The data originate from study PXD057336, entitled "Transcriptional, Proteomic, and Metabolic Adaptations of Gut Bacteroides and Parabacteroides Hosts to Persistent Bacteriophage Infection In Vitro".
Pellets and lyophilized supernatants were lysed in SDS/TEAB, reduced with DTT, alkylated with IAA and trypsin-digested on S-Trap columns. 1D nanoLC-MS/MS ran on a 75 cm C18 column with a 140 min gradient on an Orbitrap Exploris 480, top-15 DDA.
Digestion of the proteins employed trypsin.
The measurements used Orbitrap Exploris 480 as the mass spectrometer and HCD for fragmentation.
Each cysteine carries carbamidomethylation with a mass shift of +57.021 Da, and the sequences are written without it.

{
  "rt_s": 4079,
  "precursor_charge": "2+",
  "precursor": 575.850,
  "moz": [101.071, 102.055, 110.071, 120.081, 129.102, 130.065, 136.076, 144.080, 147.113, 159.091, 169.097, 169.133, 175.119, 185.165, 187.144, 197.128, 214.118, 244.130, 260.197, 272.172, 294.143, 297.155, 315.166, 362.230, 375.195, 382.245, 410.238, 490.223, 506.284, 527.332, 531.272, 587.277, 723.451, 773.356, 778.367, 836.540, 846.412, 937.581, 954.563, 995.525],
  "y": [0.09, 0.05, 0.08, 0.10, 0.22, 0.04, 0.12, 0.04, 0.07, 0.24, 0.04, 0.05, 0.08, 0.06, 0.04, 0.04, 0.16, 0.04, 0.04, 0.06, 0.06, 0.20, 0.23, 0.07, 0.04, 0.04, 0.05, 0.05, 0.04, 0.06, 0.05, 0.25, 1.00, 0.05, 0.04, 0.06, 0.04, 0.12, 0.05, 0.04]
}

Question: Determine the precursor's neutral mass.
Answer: 1149.685 Da, which is the difference m/z − 1.00728 multiplied by 2.

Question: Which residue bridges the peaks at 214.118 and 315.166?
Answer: The gap equals 101.048 and corresponds to threonine (T), which has a residue mass of 101.048.

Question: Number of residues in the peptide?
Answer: Residue count: 11.

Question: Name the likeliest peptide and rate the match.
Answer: VNTLPVAAIPR
Conf.: firm

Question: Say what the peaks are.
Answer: y7 (723.451) | b3 (315.166) | b3-H2O (297.155) | b2 (214.118) | y9 (937.581) | y1 (175.119) | y7^2+ (362.230) | y8 (836.540) | y2 (272.172) | y5 (527.332) | b4-H2O (410.238) | internal-PV-CO (169.133) | internal-PV (197.128)

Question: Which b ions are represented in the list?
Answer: b2 and b3.

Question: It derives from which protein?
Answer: Mercuric reductase (merA_2, A0A6N2UAH5, Bacteroides intestinalis), residues 369 to 379 (not unique: other genes encoding it, 6).